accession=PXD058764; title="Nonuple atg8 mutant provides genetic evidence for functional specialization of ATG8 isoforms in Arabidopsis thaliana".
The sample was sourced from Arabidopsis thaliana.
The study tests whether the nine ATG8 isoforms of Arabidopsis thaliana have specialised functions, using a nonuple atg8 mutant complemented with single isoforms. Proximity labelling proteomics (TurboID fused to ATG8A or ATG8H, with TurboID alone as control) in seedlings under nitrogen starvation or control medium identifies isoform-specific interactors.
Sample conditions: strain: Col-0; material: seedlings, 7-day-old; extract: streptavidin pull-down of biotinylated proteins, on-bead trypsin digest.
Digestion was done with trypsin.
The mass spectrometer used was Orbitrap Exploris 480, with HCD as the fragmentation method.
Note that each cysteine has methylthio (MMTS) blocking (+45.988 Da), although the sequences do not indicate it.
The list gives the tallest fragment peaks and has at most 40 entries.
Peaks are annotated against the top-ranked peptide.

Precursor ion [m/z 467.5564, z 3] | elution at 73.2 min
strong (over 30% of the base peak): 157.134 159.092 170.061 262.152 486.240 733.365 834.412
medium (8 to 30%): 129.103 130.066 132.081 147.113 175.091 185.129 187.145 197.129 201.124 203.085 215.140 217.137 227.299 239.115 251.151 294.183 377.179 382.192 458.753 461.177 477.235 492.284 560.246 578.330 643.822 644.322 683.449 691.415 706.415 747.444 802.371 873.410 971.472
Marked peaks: 461.177 [y3 +HCR], 560.246 [y4 +V], 802.371 [y6 +EI], 873.410 [y7 +A], 382.192 [b3-H2O], 159.092 [W immonium]
Candidate peptides:
1) WNVQAEIVHCR (prob. 0.90)
Mods: only the fixed ones
Monoisotopic mass: 1399.6489 Da
Mass error: -1.1 ppm
Share of listed intensity explained: 16%
Backbone bonds with an ion: 4 of 10
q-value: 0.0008